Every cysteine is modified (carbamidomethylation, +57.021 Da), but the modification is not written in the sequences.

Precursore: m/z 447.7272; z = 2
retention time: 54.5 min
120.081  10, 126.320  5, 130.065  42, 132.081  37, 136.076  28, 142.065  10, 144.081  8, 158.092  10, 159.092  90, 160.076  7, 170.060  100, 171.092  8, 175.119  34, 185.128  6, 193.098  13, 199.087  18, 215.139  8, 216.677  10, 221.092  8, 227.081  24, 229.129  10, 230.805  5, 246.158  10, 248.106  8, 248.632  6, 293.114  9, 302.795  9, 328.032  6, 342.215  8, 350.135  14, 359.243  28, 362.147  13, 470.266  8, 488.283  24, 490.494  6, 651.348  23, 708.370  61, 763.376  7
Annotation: 175.119 -> y1 | 246.158 -> y2 | 359.243 -> y3 | 488.283 -> y4 | 651.348 -> y5 | 708.370 -> y6 | 158.092 -> y1-NH3 | 229.129 -> y2-NH3 | 342.215 -> y3-NH3 | 470.266 -> y4-H2O | 185.128 -> LA internal | 193.098 -> GY-CO internal | 221.092 -> GY internal | 293.114 -> YE internal | 350.135 -> GYE internal | 136.076 -> Y immonium | 159.092 -> W immonium
Best match: WGYELAR [0.99]
Chemical formula: C42H59N11O11; Monoisotopic mass: 893.4396 Da; Matched intensity: 52%; Cleavages seen: 6 of 6; Protein match: Isocitrate dehydrogenase [NADP] (icd, B4EVG5); Protein positions: 245-251; Species: Proteus mirabilis; Stretches of unproven order: none

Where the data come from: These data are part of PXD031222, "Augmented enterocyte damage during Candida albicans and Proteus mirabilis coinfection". Organisms in this study: Candida albicans and Proteus mirabilis HI4320. Sample conditions: strain: HI4320; medium: KBM cell culture medium; treatment: none (unconditioned medium); time: 5 h. The sample was digested using trypsin. MS/MS acquired on Q Exactive HF.